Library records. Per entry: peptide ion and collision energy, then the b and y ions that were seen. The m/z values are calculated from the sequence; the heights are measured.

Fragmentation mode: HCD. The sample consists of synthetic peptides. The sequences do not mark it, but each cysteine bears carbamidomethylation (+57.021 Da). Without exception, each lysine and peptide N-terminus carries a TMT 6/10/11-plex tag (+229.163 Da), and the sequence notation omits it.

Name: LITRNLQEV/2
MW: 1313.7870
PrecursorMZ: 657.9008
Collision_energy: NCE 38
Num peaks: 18
118.086 170 y1
247.129 50 y2
343.254 999 b1
357.247 370 b4^2+
375.187 70 y3
414.269 410 b5^2+
456.338 559 b2
470.811 210 b6^2+
534.840 699 b7^2+
557.386 290 b3
599.361 809 b8^2+
713.487 50 b4
758.416 60 y6
827.530 40 b5
859.463 190 y7
940.614 50 b6
972.547 370 y8
1068.673 50 b7

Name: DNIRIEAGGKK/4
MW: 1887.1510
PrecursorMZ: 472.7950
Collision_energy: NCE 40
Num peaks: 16
345.197 539 b1
364.716 539 b4^2+
376.276 579 y1
395.781 140 y3^2+
424.292 549 y4^2+
439.619 70 y8^3+
459.240 999 b2
459.810 999 y5^2+
477.313 100 y9^3+
485.780 300 b6^2+
504.968 40 b10^3+
515.328 959 y10^3+
521.298 40 b7^2+
524.332 909 y6^2+
572.324 779 b3
580.874 759 y7^2+

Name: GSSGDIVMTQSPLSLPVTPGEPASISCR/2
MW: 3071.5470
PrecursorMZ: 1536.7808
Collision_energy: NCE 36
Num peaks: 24
175.119 60 y1
374.224 50 b2
422.182 60 y3
461.256 50 b3
535.266 60 y4
622.298 70 y5
633.304 999 b5
746.388 549 b6
790.388 689 y7
845.457 619 b7
976.497 480 b8
1073.504 769 y10
1077.545 210 b9
1174.552 230 y11
1205.603 300 b10
1292.635 320 b11
1370.673 969 y13
1483.757 120 y14
1502.772 100 b13
1570.789 110 y15
1589.804 120 b14
1702.888 100 b15
1780.926 160 y17
1867.958 100 y18